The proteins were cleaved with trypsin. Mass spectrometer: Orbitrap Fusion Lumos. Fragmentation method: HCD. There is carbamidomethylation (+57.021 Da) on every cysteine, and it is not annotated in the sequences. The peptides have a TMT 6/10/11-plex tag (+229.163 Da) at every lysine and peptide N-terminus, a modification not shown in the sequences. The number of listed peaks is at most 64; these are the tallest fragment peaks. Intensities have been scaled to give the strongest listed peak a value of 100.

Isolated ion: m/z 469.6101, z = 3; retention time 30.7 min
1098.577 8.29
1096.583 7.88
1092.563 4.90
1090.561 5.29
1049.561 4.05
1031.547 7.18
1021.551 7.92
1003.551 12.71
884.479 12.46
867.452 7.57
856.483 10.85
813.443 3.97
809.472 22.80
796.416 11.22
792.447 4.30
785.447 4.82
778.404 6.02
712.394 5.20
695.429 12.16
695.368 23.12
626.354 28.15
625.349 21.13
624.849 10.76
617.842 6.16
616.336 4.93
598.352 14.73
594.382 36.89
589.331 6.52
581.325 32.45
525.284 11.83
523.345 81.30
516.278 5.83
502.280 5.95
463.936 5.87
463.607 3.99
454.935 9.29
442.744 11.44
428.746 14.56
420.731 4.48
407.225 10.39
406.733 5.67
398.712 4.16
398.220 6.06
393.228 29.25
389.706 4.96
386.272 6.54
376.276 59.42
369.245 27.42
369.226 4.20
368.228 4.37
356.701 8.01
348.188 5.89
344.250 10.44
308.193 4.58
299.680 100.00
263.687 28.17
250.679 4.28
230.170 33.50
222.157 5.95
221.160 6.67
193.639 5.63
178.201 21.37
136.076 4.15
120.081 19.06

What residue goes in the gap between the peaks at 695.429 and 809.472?
Gap: 114.043 | Match: asparagine (N) | Residue mass: 114.043

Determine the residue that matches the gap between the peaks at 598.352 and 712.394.
The distance between the peaks is 114.042, which fits the residue mass of asparagine (N), 114.043.

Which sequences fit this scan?
RPDNTAFK
Chance of being right: 99%

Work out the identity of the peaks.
{"299.68": "b3^2", "523.35": "y2", "376.28": "y1", "594.38": "y3", "230.17": "intact tag", "581.33": "b3-17", "695.37": "b4-17", "809.47": "y5", "120.08": "immonium F", "598.35": "b3", "1003.55": "y7-18", "884.48": "b6", "695.43": "y4", "442.74": "b6^2", "796.42": "b5-17", "856.48": "a6", "407.23": "b5^2", "356.70": "b4^2", "1021.55": "y7", "867.45": "b6-17", "1031.55": "b7", "386.27": "b1", "398.22": "b5-18^2", "502.28": "y7-18^2", "348.19": "b4-17^2", "463.94": "p-17^3", "516.28": "b7^2", "193.64": "b1^2", "712.39": "b4", "785.45": "a5", "792.45": "y5-17", "398.71": "b5-17^2", "463.61": "p-18^3", "813.44": "b5"}

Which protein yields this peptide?
Cell cycle control protein 50A (Tmem30a, Q8VEK0), residues 27 to 34.

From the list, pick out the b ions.
b1, b3, b4, b5, b6 and b7.

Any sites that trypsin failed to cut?
Count: 0.